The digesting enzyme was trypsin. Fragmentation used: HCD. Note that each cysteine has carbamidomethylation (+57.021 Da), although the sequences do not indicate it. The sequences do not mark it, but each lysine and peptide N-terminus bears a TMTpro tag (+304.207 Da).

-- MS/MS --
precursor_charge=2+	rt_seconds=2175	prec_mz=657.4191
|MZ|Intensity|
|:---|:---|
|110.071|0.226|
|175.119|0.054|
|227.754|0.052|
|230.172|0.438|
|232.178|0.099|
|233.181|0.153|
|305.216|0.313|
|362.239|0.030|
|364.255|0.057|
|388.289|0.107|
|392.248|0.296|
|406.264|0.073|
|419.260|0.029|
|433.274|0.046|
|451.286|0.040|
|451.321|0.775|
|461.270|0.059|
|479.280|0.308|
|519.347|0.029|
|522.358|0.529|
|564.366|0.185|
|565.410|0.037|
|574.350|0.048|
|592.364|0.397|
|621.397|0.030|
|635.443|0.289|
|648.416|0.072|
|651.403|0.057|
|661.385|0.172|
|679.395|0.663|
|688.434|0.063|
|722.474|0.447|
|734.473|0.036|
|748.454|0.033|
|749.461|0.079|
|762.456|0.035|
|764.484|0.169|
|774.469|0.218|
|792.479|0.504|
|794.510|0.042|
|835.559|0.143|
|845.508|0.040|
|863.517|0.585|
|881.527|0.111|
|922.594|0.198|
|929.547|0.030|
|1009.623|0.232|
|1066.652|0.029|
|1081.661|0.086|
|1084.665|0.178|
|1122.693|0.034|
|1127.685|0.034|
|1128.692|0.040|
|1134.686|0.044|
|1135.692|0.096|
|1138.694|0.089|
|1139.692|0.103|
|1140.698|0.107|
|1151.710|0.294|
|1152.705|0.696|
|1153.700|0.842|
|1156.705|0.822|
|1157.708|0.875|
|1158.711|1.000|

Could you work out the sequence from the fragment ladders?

The precursor is at m/z 657.4191, its charge is 2+, and its neutral mass is 1312.824 Da.

y series, reading in from the C-terminus, initial value water plus a proton (19.018):
y1 451.321: +432.303 = K(+304.21)
y2 522.358: +71.037 = A
y3 635.443: +113.085 = L/I
y4 722.474: +87.031 = S
y5 835.559: +113.085 = L/I
y6 922.594: +87.035 = S
Gap between the last y ion and the whole peptide (MH+): 391.24 = S with the terminal +304.21

The b series is read from the N-terminus and starts from a proton (1.007):
b1 392.248: +391.241 = S with the terminal +304.21
b2 479.280: +87.032 = S
b3 592.364: +113.084 = L/I
b4 679.395: +87.031 = S
b5 792.479: +113.084 = L/I
b6 863.517: +71.038 = A
From the last b ion to the whole peptide (MH+, less water): 432.30 = K(+304.21)

Spectrum assigned to SSLSLAK (calc. 1312.821 Da). Note that the steps do not separate L from I.

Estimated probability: 0.99
Explained peaks: [(305.216, "intact tag"), (364.255, "a1"), (392.248, "b1"), (451.286, "a2"), (451.321, "y1"), (461.270, "b2-H2O"), (479.280, "b2"), (522.358, "y2"), (564.366, "a3"), (574.350, "b3-H2O"), (592.364, "b3"), (635.443, "y3"), (648.416, "prec-H2O^2"), (651.403, "a4"), (661.385, "b4-H2O"), (679.395, "b4"), (722.474, "y4"), (764.484, "a5"), (774.469, "b5-H2O"), (792.479, "b5"), (835.559, "y5"), (845.508, "b6-H2O"), (863.517, "b6"), (922.594, "y6")]